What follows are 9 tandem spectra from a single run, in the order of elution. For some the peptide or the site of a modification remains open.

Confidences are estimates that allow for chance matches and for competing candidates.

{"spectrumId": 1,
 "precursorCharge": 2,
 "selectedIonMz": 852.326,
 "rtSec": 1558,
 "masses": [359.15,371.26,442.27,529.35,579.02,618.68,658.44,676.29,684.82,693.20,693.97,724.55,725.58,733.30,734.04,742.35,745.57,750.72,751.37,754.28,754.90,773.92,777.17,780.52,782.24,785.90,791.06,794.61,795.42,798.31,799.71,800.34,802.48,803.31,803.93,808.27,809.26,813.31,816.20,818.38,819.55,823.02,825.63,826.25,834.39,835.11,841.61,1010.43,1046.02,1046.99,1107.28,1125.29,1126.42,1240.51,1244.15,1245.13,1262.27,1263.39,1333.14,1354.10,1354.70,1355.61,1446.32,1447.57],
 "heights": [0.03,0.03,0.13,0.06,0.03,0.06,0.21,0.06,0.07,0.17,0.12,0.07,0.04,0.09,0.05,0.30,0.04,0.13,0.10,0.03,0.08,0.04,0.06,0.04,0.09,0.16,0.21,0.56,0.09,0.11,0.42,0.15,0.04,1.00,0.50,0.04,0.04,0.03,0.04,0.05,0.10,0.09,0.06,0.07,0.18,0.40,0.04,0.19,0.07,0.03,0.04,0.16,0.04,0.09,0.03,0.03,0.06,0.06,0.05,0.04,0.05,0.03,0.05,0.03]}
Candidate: TRLASES[Phospho]ANDDNEDS (confident)
Modifications: phosphorylation on S7
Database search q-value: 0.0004
Species: Mus musculus
Measured neutral mass: 1702.637 Da
Stretches of unproven order: T1-L3, S7-N9
Explained peaks: 371.26 = b3, 442.27 = b4, 529.35 = b5, 579.02 = y5, 658.44 = b6, 676.29 = y6-H2O, 693.20 = b13-H3PO4²⁺, 742.35 = b13²⁺, 750.72 = b14-H3PO4²⁺, 798.31 = b8-H3PO4, 799.71 = b14²⁺, 803.31 = p-H3PO4²⁺, 1010.43 = b9, 1125.29 = b10, 1126.42 = b10 M+1, 1240.51 = b11, 1262.27 = y11, 1354.70 = b12, 1355.61 = b12 M+1

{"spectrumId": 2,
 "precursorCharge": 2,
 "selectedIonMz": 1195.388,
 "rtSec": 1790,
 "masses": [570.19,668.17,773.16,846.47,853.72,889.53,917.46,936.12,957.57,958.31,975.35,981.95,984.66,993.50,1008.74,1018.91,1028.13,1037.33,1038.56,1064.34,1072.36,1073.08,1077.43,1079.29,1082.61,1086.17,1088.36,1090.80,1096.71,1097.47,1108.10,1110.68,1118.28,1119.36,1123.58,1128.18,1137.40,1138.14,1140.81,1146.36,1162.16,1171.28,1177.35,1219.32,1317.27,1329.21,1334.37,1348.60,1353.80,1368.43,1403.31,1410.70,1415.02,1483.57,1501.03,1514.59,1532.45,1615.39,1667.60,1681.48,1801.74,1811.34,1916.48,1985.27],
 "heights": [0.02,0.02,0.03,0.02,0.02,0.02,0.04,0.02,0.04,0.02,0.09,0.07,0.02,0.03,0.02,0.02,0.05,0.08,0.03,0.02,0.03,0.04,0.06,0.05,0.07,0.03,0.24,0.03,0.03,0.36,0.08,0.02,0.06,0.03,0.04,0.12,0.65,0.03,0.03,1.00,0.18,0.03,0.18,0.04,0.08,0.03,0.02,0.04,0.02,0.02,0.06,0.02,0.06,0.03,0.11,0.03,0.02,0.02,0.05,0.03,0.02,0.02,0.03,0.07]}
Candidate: AFGES[Phospho]STES[Phospho]DEDEEEGC[Carbamidomethyl]SHK (possible) or AFGESS[Phospho]TES[Phospho]DEDEEEGC[Carbamidomethyl]SHK (unlikely) or AFGESST[Phospho]ES[Phospho]DEDEEEGC[Carbamidomethyl]SHK (unlikely)
Species: Mus musculus
Measured neutral mass: 2388.761 Da
Explained peaks for the first candidate: 975.35 = y8, 1028.13 = a9, 1086.17 = y18²⁺, 1110.68 = y19-H3PO4²⁺, 1146.36 = p-H3PO4²⁺, 1219.32 = y10, 1403.31 = y12-H3PO4, 1415.02 = b12, 1501.03 = y12, 1532.45 = y13-H3PO4, 1985.27 = y16

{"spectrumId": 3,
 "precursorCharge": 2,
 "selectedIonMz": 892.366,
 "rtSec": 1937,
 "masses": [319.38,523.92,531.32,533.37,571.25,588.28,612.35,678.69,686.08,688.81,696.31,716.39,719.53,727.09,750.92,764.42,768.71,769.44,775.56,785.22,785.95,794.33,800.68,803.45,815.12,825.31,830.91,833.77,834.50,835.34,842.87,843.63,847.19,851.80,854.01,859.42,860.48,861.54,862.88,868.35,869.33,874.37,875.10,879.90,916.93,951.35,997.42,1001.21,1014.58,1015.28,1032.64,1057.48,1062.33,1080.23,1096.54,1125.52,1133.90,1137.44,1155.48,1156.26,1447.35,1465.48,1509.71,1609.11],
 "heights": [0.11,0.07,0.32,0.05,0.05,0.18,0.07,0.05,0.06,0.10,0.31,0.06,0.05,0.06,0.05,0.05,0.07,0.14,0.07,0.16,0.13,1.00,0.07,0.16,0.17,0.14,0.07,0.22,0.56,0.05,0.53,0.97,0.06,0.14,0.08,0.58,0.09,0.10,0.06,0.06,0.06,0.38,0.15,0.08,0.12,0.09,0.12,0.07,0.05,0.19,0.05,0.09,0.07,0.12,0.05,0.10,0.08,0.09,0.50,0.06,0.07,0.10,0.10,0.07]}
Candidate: YKNS[Phospho]LETVGT[Phospho]PDSGR (likely) or Y[Phospho]KNSLETVGT[Phospho]PDSGR (unlikely)
Species: Mus musculus
Measured neutral mass: 1782.717 Da
Explained peaks for the first candidate: 319.38 = y3, 531.32 = y5, 588.28 = b5-H3PO4, 769.44 = y7, 815.12 = b6, 843.63 = p-H3PO4²⁺, 868.35 = y8, 951.35 = y9-H2O, 997.42 = b8-H2O, 1015.28 = b8, 1155.48 = b10-H3PO4, 1447.35 = b12-H2O, 1465.48 = b12

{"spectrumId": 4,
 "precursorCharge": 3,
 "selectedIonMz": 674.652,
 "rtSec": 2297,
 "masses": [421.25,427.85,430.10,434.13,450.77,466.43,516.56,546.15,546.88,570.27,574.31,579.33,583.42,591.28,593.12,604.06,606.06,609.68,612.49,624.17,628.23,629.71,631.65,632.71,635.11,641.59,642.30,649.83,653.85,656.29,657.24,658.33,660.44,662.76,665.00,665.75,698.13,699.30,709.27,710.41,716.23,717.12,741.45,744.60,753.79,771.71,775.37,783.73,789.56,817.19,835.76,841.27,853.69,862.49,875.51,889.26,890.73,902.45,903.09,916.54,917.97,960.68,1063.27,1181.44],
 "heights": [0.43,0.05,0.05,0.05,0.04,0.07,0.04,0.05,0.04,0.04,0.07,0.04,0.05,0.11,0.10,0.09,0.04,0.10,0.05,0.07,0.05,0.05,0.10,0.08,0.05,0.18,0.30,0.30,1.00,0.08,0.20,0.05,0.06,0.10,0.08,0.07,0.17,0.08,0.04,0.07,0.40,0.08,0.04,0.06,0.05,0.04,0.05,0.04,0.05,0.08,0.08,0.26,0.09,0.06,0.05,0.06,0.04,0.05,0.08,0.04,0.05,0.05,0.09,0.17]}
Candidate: AANGMASLPPAAEPC[Carbamidomethyl]PDQPK (probable)
Modifications: carbamidomethylation on C15
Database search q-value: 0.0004
Species: Mus musculus
Measured neutral mass: 2020.934 Da
Stretches of unproven order: A1-A6, P9-E13, P14-K20
Explained peaks: 421.25 = y7²⁺, 591.28 = b13²⁺, 653.85 = y12²⁺, 698.13 = b8-H2O, 710.41 = y13²⁺, 716.23 = b8, 717.12 = b8 M+1, 753.79 = y14²⁺, 841.27 = y7, 1181.44 = b13

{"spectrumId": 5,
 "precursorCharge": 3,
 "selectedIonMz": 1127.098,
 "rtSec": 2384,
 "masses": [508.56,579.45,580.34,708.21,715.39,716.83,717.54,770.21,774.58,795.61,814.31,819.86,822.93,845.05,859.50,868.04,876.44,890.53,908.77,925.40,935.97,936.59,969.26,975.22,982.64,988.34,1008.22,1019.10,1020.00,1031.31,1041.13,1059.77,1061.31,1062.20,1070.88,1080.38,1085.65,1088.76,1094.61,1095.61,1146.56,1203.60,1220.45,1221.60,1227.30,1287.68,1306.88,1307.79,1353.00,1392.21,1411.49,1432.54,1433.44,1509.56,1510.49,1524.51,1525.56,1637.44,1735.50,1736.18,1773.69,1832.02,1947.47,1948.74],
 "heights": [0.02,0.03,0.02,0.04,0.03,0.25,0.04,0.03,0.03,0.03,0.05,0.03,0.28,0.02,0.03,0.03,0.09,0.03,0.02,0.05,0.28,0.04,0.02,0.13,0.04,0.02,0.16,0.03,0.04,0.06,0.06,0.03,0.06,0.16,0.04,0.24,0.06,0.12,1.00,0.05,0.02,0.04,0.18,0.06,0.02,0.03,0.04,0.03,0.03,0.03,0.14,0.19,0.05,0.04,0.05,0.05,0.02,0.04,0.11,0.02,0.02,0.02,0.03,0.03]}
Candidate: S[Phospho]GDPRSC[Carbamidomethyl]EEES[Phospho]DPEPDPDPDTQAEAYVAR (possible) or SGDPRS[Phospho]C[Carbamidomethyl]EEES[Phospho]DPEPDPDPDTQAEAYVAR (unlikely) or S[Phospho]GDPRS[Phospho]C[Carbamidomethyl]EEESDPEPDPDPDTQAEAYVAR (unlikely)
Species: Mus musculus
Measured neutral mass: 3378.272 Da
Explained peaks for the first candidate: 708.21 = y6, 716.83 = y13²⁺, 774.58 = y14²⁺, 822.93 = y15²⁺, 925.40 = b16-H3PO4²⁺, 935.97 = y17²⁺, 969.26 = b8, 1008.22 = y9 or y26-H2O³⁺, 1031.31 = b18-H3PO4²⁺, 1080.38 = b18²⁺ or b9-H2O, 1094.61 = p-H3PO4³⁺, 1220.45 = y11, 1227.30 = b10, 1287.68 = b23-H3PO4²⁺, 1411.49 = b12-H3PO4, 1432.54 = y13, 1433.44 = y13 M+1, 1637.44 = b14-H3PO4, 1735.50 = b14, 1773.69 = y16, 1947.47 = b16

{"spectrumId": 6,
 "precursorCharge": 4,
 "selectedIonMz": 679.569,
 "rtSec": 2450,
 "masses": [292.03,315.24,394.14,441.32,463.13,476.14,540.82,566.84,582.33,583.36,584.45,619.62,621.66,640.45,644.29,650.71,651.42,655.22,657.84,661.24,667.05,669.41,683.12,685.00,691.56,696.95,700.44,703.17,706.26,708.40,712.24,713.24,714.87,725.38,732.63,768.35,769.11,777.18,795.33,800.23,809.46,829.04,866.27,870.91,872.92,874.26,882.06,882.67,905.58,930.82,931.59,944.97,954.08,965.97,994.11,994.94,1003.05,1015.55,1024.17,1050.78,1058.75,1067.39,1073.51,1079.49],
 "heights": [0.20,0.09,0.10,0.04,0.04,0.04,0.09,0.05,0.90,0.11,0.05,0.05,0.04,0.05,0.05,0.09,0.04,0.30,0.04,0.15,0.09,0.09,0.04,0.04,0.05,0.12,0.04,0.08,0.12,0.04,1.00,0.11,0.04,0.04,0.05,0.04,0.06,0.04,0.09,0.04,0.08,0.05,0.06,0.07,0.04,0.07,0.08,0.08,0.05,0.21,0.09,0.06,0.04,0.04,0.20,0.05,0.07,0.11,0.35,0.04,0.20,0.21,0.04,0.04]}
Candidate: KPPAPPS[Phospho]PVQSQS[Phospho]PSTNWSPAVPAK (possible) or KPPAPPS[Phospho]PVQSQSPS[Phospho]TNWSPAVPAK (unlikely) or KPPAPPS[Phospho]PVQS[Phospho]QSPSTNWSPAVPAK (unlikely) or KPPAPPS[Phospho]PVQSQSPST[Phospho]NWSPAVPAK (unlikely)
Measured neutral mass: 2714.247 Da
Explained peaks for the first candidate: 292.03 = y6²⁺, 315.24 = y3, 394.14 = b4, 582.33 = y6, 583.36 = y6 M+1, 651.42 = y7-H2O, 655.22 = p-H3PO4⁴⁺, 669.41 = y7, 882.06 = b17-H3PO4²⁺, 930.82 = b17²⁺, 1024.17 = b18²⁺, 1067.39 = b19²⁺ or b20-H3PO4²⁺, 1079.49 = b10

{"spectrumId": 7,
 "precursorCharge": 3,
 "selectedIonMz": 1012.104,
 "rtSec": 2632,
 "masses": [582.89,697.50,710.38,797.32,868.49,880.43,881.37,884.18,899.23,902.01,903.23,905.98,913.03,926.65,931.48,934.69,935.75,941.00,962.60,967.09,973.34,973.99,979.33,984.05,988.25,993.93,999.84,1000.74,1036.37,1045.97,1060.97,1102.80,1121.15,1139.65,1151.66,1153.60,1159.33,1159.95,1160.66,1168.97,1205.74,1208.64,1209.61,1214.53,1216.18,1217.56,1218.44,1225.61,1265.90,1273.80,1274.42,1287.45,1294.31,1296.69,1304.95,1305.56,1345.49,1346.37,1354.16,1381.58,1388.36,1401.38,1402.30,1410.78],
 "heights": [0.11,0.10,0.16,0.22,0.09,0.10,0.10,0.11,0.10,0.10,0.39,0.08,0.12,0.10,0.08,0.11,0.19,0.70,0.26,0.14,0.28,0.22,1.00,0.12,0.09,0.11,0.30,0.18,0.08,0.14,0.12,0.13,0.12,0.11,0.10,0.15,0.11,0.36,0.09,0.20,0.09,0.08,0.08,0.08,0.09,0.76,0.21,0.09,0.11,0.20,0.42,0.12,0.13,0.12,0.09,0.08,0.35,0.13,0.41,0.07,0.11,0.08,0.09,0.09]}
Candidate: DVIC[Carbamidomethyl]IDNDSASEELTEKDTQES[Phospho]QSLK (possible) or DVIC[Carbamidomethyl]IDNDS[Phospho]ASEELTEKDTQESQSLK (unlikely) or DVIC[Carbamidomethyl]IDNDSASEELTEKDTQESQS[Phospho]LK (unlikely) or DVIC[Carbamidomethyl]IDNDSAS[Phospho]EELTEKDTQESQSLK (unlikely)
Species: Mus musculus
Measured neutral mass: 3033.290 Da
Explained peaks for the first candidate: 881.37 = y7-H2O, 899.23 = y7, 903.23 = y23³⁺, 941.00 = y24³⁺, 973.99 = y25³⁺, 979.33 = p-H3PO4³⁺, 1159.95 = y20²⁺, 1217.56 = y21²⁺, 1274.42 = y22²⁺, 1305.56 = y23-H3PO4²⁺, 1354.16 = y23²⁺, 1388.36 = b24²⁺, 1410.78 = y24²⁺

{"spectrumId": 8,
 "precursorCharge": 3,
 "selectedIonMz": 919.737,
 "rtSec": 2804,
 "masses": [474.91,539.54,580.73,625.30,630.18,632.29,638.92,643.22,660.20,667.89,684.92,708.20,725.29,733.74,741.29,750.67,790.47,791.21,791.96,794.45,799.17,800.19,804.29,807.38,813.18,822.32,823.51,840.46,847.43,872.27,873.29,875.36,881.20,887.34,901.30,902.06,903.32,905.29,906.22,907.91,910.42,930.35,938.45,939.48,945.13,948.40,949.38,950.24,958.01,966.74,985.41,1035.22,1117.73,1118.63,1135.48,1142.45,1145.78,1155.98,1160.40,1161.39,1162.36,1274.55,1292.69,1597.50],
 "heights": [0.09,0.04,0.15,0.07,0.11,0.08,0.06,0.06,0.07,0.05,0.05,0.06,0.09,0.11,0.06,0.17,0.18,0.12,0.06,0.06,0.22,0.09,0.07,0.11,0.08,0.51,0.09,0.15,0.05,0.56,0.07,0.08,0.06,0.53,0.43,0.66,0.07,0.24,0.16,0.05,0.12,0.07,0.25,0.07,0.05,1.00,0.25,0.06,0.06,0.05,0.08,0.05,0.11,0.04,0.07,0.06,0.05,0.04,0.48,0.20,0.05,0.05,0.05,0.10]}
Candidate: EDS[Phospho]RGSLIPEGATGFPDPGSTSENTR (likely) or EDSRGS[Phospho]LIPEGATGFPDPGSTSENTR (unlikely)
Species: Mus musculus
Measured neutral mass: 2756.189 Da
Explained peaks for the first candidate: 474.91 = y9²⁺, 580.73 = y11²⁺, 625.30 = b5, 733.74 = y14²⁺, 750.67 = b15-H3PO4²⁺, 790.47 = b15-H2O²⁺, 794.45 = y7, 799.17 = b16-H3PO4²⁺ or b15²⁺, 807.38 = b7-H2O, 840.46 = b8-H3PO4, 887.34 = p-H3PO4³⁺, 901.30 = y18-H2O²⁺, 905.29 = b17²⁺ or b18-H3PO4²⁺, 910.42 = y18²⁺ or a8, 930.35 = y9-H2O, 938.45 = b8, 939.48 = b8 M+1, 948.40 = y9, 949.38 = y9 M+1, 958.01 = y19-H2O²⁺, 1035.22 = b9, 1135.48 = b23-H3PO4²⁺, 1142.45 = y11-H2O, 1160.40 = y11, 1161.39 = y11 M+1, 1274.55 = b12-H2O, 1597.50 = b15

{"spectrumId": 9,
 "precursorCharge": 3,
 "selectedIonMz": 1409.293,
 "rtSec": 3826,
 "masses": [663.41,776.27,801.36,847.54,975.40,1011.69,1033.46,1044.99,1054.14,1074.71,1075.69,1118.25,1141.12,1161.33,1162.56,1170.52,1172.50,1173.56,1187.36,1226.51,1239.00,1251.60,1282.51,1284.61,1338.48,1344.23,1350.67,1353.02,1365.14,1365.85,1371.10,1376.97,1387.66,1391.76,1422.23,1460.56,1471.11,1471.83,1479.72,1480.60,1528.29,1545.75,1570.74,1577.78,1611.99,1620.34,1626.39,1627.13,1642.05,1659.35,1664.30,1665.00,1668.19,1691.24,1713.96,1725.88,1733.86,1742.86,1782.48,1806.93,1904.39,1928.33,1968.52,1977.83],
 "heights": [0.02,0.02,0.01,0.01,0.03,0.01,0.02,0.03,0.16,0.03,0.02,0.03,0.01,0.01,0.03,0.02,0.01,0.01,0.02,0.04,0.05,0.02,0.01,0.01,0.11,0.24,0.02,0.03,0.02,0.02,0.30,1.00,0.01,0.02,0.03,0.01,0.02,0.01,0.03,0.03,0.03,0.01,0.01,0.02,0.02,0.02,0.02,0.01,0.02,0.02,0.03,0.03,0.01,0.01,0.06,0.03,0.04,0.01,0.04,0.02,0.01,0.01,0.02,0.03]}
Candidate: AASEQQADAS[Phospho]GGDS[Phospho]PKDESKPPYSYAQLIVQAISSAQDR (possible) or AASEQQADAS[Phospho]GGDSPKDES[Phospho]KPPYSYAQLIVQAISSAQDR (unlikely) or AAS[Phospho]EQQADASGGDS[Phospho]PKDESKPPYSYAQLIVQAISSAQDR (unlikely)
Measured neutral mass: 4224.857 Da
Explained peaks for the first candidate: 663.41 = y6, 975.40 = y9, 1044.99 = y19-H2O²⁺, 1054.14 = y19²⁺, 1074.71 = y10, 1075.69 = y10 M+1, 1226.51 = y22²⁺, 1239.00 = b23²⁺, 1338.48 = y24-H2O²⁺, 1376.97 = p-H3PO4³⁺, 1479.72 = y26²⁺, 1626.39 = b30²⁺, 1664.30 = y31-H3PO4²⁺, 1725.88 = b32²⁺, 1782.48 = b33²⁺, 1977.83 = b38-H3PO4²⁺

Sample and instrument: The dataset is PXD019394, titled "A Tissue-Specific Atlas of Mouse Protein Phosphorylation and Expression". This sample is of Mus musculus origin. Experimental condition: run type: fraction series; material: testis; extract: phosphopeptides, SCX-IMAC enrichment; fraction: 6. Protease: trypsin. Mass spectrometer LTQ Orbitrap, fragmentation CID. MS2 resolution: low (0.5 m/z tolerance).